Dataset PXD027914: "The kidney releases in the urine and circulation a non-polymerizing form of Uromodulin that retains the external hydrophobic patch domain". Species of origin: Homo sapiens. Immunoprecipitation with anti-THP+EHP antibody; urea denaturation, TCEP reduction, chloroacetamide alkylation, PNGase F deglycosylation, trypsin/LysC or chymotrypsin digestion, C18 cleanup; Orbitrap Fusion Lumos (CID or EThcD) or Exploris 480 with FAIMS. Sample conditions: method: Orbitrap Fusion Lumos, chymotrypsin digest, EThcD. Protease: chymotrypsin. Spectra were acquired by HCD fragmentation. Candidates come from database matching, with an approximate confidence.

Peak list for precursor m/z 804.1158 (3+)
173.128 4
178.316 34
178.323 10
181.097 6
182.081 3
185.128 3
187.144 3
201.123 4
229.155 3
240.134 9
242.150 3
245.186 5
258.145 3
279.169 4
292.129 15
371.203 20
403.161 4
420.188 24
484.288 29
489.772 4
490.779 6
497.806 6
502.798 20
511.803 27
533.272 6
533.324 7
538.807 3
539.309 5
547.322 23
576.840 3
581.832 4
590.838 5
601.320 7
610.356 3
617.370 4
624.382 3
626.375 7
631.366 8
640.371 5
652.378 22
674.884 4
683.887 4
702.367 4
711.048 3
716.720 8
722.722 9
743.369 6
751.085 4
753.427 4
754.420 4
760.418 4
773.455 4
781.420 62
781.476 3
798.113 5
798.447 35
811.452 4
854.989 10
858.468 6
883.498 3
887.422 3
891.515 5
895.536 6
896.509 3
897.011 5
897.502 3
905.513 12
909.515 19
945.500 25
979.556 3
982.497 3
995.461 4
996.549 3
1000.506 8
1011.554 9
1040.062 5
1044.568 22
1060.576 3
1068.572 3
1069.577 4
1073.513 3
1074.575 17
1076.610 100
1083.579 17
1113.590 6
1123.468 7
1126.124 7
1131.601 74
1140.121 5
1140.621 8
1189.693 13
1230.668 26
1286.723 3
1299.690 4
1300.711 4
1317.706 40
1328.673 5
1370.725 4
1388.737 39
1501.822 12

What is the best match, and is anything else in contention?
RVDLPAEKLASVSVSRTPDGSLL - confident

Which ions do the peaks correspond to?
173.128 internal SL-CO
185.128 internal LA
201.123 internal SL
240.134 internal EK-H2O
245.186 y2
258.145 internal EK
371.203 b3
484.288 b4
502.798 b9-H2O 2+
511.803 b9 2+
538.807 b10-NH3 2+
547.322 b10 2+
581.832 b11-H2O 2+
590.838 b11 2+
601.320 y6
610.356 internal PAEKLA
624.382 a6
631.366 b12-H2O 2+
640.371 b12 2+
652.378 b6
674.884 b13-H2O 2+
683.887 b13 2+
702.367 y7
753.427 a7
781.420 b7
798.113 precursor-H2O 3+
798.447 precursor-NH3 3+
854.989 b16 2+
858.468 y8
896.509 b17-H2O 2+
897.011 b17-H2O 2+ iso1
905.513 b17 2+
909.515 b8
945.500 y9
1011.554 b19 2+
1040.062 b20 2+
1044.568 y10
1069.577 y21-NH3 2+
1074.575 b21-H2O 2+
1076.610 b10-NH3
1083.579 b21 2+
1113.590 y11-H2O
1131.601 y11
1140.121 b22 2+
1140.621 b22 2+ iso1
1230.668 y12
1299.690 y13-H2O
1317.706 y13
1370.725 y14-H2O
1388.737 y14
1501.822 y15

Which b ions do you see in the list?
b3, b4, b6, b7, b8, b9, b10, b11, b12, b13, b16, b17, b19, b20, b21 and b22.

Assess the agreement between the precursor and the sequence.
The error is +1.2 ppm relative to the theoretical m/z of 804.1149.